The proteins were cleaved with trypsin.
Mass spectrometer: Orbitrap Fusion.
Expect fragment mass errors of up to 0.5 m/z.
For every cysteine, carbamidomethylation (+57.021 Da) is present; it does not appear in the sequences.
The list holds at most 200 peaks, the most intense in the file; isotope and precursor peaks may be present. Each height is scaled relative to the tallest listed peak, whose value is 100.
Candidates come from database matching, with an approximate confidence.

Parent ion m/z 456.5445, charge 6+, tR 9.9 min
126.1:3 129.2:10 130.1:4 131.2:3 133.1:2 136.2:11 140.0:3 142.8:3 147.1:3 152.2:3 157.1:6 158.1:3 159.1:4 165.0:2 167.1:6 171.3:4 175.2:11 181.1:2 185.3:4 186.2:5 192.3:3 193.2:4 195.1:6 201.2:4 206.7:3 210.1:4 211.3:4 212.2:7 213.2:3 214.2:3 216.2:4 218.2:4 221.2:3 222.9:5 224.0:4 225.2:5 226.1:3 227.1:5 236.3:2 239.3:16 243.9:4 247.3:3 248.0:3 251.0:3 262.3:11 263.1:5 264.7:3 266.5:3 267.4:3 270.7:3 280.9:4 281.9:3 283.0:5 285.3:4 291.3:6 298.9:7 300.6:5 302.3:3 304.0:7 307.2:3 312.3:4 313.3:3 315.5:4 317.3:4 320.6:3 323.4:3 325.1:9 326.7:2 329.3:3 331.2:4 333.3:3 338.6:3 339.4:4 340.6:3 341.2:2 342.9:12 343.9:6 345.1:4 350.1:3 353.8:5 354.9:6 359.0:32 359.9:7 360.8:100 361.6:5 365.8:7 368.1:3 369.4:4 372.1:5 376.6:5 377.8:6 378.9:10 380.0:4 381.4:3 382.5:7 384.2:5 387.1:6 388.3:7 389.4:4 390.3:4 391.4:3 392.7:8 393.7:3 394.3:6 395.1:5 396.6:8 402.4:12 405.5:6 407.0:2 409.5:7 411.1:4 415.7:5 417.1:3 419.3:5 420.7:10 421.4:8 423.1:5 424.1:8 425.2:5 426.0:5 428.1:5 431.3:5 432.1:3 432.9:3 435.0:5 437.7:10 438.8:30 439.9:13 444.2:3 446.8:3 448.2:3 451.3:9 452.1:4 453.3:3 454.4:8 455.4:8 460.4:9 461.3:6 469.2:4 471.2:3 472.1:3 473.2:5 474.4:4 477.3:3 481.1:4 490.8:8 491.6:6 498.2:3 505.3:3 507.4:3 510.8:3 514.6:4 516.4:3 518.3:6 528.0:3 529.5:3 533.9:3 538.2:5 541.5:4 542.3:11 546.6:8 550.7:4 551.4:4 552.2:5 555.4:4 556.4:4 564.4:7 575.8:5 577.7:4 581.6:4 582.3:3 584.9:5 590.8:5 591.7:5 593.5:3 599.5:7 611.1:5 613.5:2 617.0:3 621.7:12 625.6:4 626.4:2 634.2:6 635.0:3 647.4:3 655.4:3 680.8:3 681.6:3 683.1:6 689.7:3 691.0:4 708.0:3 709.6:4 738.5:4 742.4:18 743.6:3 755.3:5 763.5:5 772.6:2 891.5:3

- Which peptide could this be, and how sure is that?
  GKDSYETSQLDDQSAETHSHKQSR
Assignment confidence: confident, 99%

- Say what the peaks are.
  {"136.2": "imm Y", "175.2": "y1+", "262.3": "y2+", "742.4": "y6+"}

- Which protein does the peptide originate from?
  Osteopontin (SPP1, P10451), residues 221 to 244.